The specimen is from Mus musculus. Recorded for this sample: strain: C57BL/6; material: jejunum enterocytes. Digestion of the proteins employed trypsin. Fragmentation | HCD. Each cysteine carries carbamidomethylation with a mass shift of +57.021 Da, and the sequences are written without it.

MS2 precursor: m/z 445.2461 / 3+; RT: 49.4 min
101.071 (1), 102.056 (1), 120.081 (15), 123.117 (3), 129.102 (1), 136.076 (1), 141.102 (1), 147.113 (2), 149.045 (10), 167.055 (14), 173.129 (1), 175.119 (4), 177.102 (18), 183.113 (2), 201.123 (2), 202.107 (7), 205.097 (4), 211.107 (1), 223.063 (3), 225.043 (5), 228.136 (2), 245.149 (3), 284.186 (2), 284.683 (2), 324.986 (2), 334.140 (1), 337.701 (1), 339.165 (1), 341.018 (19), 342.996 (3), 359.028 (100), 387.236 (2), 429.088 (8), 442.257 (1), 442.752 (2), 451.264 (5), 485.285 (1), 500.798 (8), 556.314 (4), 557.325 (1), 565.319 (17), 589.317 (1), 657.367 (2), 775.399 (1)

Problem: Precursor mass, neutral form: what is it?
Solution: From (m/z − 1.00728) × 3 we get 1332.716 Da.

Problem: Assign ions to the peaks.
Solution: 177.10 is a2, 565.32 is y9++, 120.08 is immonium F, 500.80 is y8++, 451.26 is y7++, 556.31 is y4-NH3, 205.10 is b2, 175.12 is y1, 442.75 is y7-NH3++, 387.24 is y6++, 657.37 is y5-NH3, 337.70 is y5++, 101.07 is immonium Q, 442.26 is y7-H2O++, 102.06 is immonium E, 334.14 is b3

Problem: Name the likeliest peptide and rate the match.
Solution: {"GFEVQVTELRR": "99%"}

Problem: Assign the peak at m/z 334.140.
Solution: m/z 334.140, ion b3, the first 3 residues (GFE), charge 1+.